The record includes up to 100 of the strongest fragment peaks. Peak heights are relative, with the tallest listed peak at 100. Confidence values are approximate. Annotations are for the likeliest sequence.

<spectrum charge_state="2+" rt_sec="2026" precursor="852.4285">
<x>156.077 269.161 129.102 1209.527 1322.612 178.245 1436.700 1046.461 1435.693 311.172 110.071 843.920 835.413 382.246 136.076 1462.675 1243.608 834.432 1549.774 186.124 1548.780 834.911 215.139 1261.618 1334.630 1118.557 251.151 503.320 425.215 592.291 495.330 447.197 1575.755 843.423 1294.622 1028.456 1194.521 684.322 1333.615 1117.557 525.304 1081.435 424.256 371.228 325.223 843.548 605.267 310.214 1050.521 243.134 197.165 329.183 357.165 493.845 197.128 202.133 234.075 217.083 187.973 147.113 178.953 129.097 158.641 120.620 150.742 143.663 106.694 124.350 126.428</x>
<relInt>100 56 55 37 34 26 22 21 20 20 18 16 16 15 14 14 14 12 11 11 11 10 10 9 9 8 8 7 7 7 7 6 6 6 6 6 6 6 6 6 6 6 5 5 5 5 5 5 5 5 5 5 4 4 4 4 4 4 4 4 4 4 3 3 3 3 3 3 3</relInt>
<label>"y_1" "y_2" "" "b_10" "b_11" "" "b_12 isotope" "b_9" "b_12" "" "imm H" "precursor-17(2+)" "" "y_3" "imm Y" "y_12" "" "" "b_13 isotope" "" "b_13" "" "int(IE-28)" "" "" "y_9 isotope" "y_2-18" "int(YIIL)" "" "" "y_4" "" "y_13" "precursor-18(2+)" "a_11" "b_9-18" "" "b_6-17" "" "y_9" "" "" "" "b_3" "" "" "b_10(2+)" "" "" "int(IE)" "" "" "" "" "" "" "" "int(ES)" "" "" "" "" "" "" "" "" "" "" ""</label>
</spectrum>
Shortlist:
1) KIESENTDEYIILH (prob. 0.99)
Chemical formula: C75H118N18O27
Explained intensity: 60%
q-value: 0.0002
Organism: Prevotella intermedia
Specificity: one end was not made by the enzyme
Order taken from the database: S4-E5, N6-E9

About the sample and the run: Species: Prevotella intermedia ATCC 25611 = DSM 20706. Conditions of this sample: strain: ATCC 25611. Protease: trypsin. The measurements were made on Orbitrap Fusion Lumos.